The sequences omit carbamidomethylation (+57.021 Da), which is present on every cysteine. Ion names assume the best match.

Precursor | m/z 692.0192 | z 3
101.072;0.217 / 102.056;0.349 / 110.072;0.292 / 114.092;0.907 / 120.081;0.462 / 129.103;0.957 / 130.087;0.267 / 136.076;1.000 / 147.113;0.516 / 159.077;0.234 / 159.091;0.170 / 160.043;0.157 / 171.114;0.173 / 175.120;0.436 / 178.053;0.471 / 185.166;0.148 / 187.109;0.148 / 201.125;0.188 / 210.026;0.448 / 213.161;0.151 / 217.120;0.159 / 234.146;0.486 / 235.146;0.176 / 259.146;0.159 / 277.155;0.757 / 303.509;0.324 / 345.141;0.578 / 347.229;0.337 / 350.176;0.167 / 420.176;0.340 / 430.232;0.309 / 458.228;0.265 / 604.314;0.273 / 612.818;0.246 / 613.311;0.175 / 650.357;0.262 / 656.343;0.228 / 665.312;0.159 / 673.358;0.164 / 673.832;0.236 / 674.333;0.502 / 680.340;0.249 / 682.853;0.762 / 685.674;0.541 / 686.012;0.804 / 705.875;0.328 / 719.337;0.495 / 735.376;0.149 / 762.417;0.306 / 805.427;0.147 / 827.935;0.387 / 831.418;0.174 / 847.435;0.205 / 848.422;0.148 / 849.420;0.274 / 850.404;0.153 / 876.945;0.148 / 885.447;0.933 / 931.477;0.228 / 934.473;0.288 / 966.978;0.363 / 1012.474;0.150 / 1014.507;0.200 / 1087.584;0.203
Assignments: 147.11 [y1 +K] | 931.48 [y8] | 1087.58 [y10 +GV] | 612.82 [y11²⁺ +H] | 656.34 [y12²⁺ +S] | 705.88 [y13²⁺ +V] | 762.42 [y14²⁺ +I] | 827.94 [y15²⁺ +M] | 885.45 [y16²⁺ +D] | 966.98 [y17²⁺ +Y] | 420.18 [b3 +(ac)-VYD] | 850.40 [b7] | 129.10 [y1-H2O] | 130.09 [y1-NH3] | 604.31 [y11-NH3²⁺] | 876.95 [y16-NH3²⁺] | 114.09 [a1] | 277.16 [a2] | 686.01 [parent-H2O³⁺] | 185.17 [internal-IV-CO] | 187.11 [internal-VS] | 213.16 [internal-IV] | 101.07 [Imm-Q] | 102.06 [Imm-E] | 110.07 [Imm-H] | 136.08 [Imm-Y]
Interpretation: (ac)-VYDMIVSHGVEEQNGVKK
Match probability: 0.70
Precursor neutral mass: 2073.036 Da

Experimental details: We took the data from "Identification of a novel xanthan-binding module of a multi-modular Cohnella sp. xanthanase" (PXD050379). The biological material was derived from Cohnella sp. Peptides were generated by digestion with trypsin. The spectra come from Q Exactive HF, and fragmentation was by HCD.